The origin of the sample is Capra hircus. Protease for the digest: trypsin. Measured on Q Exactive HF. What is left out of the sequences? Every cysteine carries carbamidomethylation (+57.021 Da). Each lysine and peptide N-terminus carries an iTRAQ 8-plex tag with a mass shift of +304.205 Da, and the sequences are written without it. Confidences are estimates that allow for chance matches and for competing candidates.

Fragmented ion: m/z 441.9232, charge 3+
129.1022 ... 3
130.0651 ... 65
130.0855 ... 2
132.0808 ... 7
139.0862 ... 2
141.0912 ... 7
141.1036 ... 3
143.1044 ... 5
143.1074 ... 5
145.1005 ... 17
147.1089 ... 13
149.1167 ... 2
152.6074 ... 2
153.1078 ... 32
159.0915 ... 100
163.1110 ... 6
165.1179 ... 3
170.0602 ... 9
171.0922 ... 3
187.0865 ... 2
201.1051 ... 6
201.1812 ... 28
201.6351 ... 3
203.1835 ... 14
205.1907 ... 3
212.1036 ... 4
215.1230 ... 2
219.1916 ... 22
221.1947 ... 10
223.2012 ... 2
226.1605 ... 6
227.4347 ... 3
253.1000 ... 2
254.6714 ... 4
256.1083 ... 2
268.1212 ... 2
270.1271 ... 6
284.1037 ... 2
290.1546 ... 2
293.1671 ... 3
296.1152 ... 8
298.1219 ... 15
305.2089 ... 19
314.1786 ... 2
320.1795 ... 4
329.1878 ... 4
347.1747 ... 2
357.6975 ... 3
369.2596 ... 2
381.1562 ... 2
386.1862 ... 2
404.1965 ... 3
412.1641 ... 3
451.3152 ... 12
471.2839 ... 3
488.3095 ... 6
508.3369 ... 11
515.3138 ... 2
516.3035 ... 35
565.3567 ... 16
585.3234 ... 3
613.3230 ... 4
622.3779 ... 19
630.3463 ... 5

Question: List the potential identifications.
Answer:
1) PNWGGGK: 95%

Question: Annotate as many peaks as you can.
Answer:
159.0915	Imm-W
516.3035	b2
305.2089	cleaved tag
622.3779	y4
565.3567	y3
451.3152	y1
508.3369	y2
226.1605	y1++
488.3095	a2
254.6714	y2++

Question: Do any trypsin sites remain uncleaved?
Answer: No missed sites.

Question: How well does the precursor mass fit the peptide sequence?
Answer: Theoretical m/z = 441.9258, thus error = -5.9 ppm.

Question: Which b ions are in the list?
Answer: b2.